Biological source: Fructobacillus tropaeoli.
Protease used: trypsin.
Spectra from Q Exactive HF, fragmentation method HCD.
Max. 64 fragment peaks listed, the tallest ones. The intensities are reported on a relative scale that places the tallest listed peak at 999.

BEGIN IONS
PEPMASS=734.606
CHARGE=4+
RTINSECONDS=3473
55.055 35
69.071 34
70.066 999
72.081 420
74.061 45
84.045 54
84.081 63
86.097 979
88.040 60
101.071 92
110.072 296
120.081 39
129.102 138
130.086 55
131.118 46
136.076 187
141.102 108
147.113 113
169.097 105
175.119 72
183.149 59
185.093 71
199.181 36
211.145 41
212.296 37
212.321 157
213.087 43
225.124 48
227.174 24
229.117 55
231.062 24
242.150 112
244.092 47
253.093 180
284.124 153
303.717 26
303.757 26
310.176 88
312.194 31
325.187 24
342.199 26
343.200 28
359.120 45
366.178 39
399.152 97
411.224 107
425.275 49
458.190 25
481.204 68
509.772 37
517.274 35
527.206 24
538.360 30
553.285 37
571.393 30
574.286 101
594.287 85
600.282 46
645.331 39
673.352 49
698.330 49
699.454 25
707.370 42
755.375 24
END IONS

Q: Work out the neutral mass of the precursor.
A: It is 2934.395 Da, since (m/z − 1.00728) × 4 gives that value.

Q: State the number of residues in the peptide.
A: A total of 25 residues.

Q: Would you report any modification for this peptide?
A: The answer is no.

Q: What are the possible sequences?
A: HDLDLITTGHYELIDPADDQVYTYK
ID confidence: confident, 99%

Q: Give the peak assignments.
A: imm P 70.066, imm V 72.081, y1++ 74.061, imm E-H2O 84.045, imm K-NH3 84.081, imm L/I 86.097, imm D 88.040, imm Q 101.071, imm H 110.072, y1-H2O+ 129.102, y1-NH3+ 130.086, imm Y 136.076, int PA-CO 141.102, y1+ 147.113, int PA 169.097, int DP-CO 185.093, int LI-CO 199.181, int DP 213.087, int LI 227.174, int DL 229.117, int DD 231.062, int DQ 244.092, b2+ 253.093, int DPA 284.124, y2+ 310.176, int LDL 342.199, int DDQ 359.120, b3+ 366.178, int DPAD 399.152, y3+ 411.224, int DDQV 458.190, b4+ 481.204, int PADDQ 527.206, y4+ 574.286, b5+ 594.287, y10++ 600.282, y5+ 673.352, b12++ 698.330, b6+ 707.370

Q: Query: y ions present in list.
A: y1, y2, y3, y4, y5 and y10.

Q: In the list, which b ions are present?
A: b2, b3, b4, b5, b6 and b12.

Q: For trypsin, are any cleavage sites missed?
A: It has none.

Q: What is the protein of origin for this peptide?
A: Glycosidase/amylase (Phosphorylase) (AmyA) (R53137_KAKDMLNK_00062, A0ABM9MM77), residues 481 to 505.